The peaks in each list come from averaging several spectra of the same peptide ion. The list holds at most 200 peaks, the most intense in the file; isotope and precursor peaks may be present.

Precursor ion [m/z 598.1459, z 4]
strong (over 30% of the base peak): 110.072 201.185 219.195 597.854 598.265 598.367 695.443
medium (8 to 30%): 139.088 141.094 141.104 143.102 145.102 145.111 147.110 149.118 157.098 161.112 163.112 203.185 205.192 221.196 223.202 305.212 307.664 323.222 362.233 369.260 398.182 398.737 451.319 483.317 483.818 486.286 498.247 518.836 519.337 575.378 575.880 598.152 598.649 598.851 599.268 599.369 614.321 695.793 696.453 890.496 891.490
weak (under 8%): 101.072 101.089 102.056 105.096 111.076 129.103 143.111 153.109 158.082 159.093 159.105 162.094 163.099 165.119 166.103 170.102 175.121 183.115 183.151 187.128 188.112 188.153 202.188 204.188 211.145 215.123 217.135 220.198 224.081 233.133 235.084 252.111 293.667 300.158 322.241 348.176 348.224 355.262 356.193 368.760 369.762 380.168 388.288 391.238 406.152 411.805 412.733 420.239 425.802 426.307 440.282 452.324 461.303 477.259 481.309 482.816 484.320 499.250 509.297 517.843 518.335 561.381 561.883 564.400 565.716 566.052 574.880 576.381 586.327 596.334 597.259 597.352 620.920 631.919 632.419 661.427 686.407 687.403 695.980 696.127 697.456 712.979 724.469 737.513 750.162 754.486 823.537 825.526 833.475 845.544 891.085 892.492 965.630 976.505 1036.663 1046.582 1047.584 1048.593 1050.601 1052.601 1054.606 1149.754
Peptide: [iTRAQ8plex]-K[iTRAQ8plex]IDAIIK[iTRAQ8plex]PFK[iTRAQ8plex] 0.99
Elemental formula: C85[13C]28H193N25[15N]4O25; Share of listed intensity explained: 19%; Backbone bonds with an ion: 8 of 9
Assigned peaks: tag ion 305.212, y3 2+ 348.224, b1 2+ 369.260, b1 2+ 13C 369.762, b2 2+ 425.802, b2 2+ 13C 426.307, y1 451.319, y1 13C 452.324, b3 2+ 483.317, b3 2+ 13C 483.818, b3 2+ 13C2 484.320, b4 2+ 518.836, b4 2+ 13C 519.337, b7 3+ 565.716, b7 3+ 13C 566.052, b5 2+ 575.378, b5 2+ 13C 575.880, b5 2+ 13C2 576.381, p 4+ 598.152, y5 2+ 620.920, b6 2+ 631.919, b6 2+ 13C 632.419, y3 695.443, y7 2+ 712.979, b1 737.513, b3 965.630, b4 1036.663, b5 1149.754

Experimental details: Organism(s): Escherichia coli. Method used for fragmentation: HCD.